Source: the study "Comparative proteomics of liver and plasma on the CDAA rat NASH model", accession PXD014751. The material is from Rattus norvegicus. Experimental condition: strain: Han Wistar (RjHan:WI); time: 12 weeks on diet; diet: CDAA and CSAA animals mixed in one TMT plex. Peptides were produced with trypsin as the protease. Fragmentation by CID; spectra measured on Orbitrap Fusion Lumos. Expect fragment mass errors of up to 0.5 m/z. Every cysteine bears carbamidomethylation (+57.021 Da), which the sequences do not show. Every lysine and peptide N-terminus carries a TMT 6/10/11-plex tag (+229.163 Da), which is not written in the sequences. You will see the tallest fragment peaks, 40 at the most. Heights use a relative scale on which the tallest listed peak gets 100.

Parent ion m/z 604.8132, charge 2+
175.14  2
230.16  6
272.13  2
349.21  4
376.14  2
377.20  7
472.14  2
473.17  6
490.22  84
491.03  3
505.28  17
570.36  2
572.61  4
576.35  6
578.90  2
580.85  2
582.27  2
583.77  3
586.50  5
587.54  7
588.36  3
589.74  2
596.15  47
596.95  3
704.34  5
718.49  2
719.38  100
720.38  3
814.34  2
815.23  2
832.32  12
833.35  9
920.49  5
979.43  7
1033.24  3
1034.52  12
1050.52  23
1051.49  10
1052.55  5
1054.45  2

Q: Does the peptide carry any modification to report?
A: No, none.

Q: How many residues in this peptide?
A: 8 residues in total.

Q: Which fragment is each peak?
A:
175.14	y1
376.14	y3
490.22	y4
704.34	y6
832.32	y7
377.20	b1
505.28	b2
719.38	b4
920.49	b6
1034.52	b7
272.13	y2-17
472.14	y4-18
473.17	y4-17
814.34	y7-18
349.21	a1
576.35	a3
596.15	prec-18^2+
491.03	y4 M+1
720.38	b4 M+1

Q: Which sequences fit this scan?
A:
* FQVDNSNR: confident